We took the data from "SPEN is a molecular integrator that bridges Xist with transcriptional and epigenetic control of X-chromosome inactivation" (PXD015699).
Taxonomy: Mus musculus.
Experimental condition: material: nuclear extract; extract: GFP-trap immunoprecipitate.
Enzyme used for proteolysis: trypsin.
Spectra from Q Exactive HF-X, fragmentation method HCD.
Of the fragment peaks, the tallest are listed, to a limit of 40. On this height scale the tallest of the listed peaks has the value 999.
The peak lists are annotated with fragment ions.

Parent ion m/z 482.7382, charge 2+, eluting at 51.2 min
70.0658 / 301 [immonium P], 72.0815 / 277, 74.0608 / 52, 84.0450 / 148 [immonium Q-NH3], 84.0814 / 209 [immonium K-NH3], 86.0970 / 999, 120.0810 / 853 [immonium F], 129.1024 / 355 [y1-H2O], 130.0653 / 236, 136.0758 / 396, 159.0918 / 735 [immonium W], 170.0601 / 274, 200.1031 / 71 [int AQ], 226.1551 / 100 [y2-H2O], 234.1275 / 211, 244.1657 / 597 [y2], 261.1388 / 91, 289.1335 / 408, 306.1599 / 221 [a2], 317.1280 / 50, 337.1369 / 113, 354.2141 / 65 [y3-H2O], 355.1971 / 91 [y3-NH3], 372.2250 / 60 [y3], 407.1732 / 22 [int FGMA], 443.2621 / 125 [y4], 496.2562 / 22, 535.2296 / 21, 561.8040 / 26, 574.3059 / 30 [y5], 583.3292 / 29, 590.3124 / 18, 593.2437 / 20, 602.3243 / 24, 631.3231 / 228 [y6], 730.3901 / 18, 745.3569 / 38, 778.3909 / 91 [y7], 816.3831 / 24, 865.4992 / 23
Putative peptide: WFGMAQPK (confident, 99%)
Modifications: none | Mass error: -1.9 ppm | Bonds covered: 6 of 7 | Observed mass: 963.462 Da | Order taken from the database: P7-K8